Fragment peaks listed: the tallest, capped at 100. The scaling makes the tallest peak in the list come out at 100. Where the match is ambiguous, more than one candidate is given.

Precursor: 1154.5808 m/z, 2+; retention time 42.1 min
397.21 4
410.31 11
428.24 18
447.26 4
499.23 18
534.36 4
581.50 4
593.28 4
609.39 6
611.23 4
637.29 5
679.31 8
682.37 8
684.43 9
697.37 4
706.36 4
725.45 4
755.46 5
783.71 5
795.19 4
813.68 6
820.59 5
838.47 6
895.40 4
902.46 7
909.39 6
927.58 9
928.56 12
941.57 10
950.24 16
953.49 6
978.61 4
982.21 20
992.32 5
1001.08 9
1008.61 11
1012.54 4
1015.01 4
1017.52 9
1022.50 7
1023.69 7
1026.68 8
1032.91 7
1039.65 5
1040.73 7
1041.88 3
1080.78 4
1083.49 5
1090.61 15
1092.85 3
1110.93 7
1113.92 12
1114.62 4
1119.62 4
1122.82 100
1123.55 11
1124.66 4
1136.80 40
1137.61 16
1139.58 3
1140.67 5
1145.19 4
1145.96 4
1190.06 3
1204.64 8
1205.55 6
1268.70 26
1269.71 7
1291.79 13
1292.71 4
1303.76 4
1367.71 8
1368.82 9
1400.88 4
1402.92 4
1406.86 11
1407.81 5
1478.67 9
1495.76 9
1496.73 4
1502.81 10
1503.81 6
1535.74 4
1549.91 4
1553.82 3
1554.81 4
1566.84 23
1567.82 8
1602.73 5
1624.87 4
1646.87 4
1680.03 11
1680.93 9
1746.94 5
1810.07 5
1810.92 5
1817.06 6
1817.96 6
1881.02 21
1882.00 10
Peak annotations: 410.31 -> y4-H2O+; 428.24 -> y4+; 499.23 -> y5+; 609.39 -> y6-H2O+; 684.43 -> y7+; 755.46 -> y8+; 813.68 -> b8+; 902.46 -> y9+; 941.57 -> b9+; 982.21 -> y19++; 1017.52 -> y10+; 1023.69 -> b10-NH3+; 1040.73 -> b10+; 1041.88 -> b10+ 13C; 1136.80 -> b11-H2O+; 1268.70 -> y12+; 1269.71 -> y12+ 13C; 1291.79 -> b12+; 1292.71 -> b12+ 13C; 1367.71 -> y13+; 1406.86 -> b13+; 1407.81 -> b13+ 13C; 1478.67 -> y14-NH3+; 1495.76 -> y14+; 1496.73 -> y14+ 13C; 1535.74 -> b14-H2O+; 1553.82 -> b14+; 1554.81 -> b14+ 13C; 1566.84 -> y15+; 1567.82 -> y15+ 13C; 1624.87 -> b15+; 1680.03 -> y16+; 1680.93 -> y16+ 13C; 1810.07 -> b17+; 1810.92 -> b17+ 13C; 1881.02 -> b18+; 1882.00 -> b18+ 13C
Leading candidate: MLTPSVIAQVNHDM[Oxidation]AGQAPSPK
Assignment confidence: very high, 99%
Other contenders: none found
Modifications: oxidation on M14
Chemical formula: C98H162N28O32S2
Intensity explained: 44%
Backbone bonds with an ion: 12 of 21
Protein match: Transcription termination/antitermination protein NusG (nusG, U1EU03)
Species: Cutibacterium granulosum

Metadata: The sample was prepared from Cutibacterium granulosum DSM 20700. Digested with trypsin. The measurements used Orbitrap Fusion Lumos as the mass spectrometer and CID for fragmentation. Fragments were measured at unit resolution, so match them within 0.5 m/z.